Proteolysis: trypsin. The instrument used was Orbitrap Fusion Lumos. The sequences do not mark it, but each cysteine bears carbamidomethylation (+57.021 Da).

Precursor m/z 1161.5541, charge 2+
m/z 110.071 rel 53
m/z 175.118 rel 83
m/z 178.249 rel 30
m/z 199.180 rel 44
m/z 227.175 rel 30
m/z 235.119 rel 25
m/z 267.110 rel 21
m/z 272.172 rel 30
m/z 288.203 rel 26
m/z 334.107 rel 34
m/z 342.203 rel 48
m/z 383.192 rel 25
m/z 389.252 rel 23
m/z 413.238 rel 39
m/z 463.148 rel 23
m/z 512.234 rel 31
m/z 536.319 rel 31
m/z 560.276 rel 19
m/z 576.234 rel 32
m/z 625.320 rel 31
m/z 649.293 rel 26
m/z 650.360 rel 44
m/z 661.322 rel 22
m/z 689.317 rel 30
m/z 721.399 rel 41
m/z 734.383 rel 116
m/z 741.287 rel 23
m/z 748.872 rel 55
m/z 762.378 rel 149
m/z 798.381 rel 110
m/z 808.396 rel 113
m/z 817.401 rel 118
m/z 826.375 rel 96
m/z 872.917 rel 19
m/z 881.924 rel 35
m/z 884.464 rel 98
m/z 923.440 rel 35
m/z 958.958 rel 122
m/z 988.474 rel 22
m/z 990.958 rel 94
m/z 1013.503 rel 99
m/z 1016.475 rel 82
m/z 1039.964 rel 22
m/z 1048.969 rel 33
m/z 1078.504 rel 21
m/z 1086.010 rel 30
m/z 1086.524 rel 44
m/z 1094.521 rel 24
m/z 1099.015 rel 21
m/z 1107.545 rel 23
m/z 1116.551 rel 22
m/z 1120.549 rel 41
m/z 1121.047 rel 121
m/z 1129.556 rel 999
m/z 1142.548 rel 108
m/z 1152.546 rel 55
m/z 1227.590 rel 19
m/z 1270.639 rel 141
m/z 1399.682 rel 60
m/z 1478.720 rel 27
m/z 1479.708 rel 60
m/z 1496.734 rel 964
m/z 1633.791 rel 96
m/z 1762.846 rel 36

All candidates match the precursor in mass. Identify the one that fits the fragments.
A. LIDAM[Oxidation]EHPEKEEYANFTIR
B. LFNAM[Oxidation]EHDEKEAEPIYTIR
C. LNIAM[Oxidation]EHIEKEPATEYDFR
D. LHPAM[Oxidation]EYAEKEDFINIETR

A: LIDAM[Oxidation]EHPEKEEYANFTIR.

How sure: 99%
Peak labels:
110.07  imm H
175.12  y1
199.18  a2
227.18  b2
235.12  int(HP)
267.11  int(EH)
288.20  y2
334.11  int(DAM[Oxidation])
342.20  b3
389.25  y3
413.24  b4
463.15  int(DAM[Oxidation]E)
536.32  y4
560.28  b5
625.32  b6-64
650.36  y5
661.32  a6
689.32  b6
721.40  y6
748.87  y12^2
762.38  b7-64
798.38  a7
808.40  y13-18^2
817.40  y13^2
826.38  b7
872.92  y14-18^2
881.92  y14^2
884.46  y7
958.96  y16-64^2
988.47  b9-64
990.96  y16^2
1013.50  y8
1039.96  y17-17^2
1129.56  parent-64^2
1142.55  y9
1152.55  parent-18^2
1270.64  y10
1399.68  y11
1478.72  y12-18
1479.71  y12-17
1496.73  y12
1633.79  y13
1762.85  y14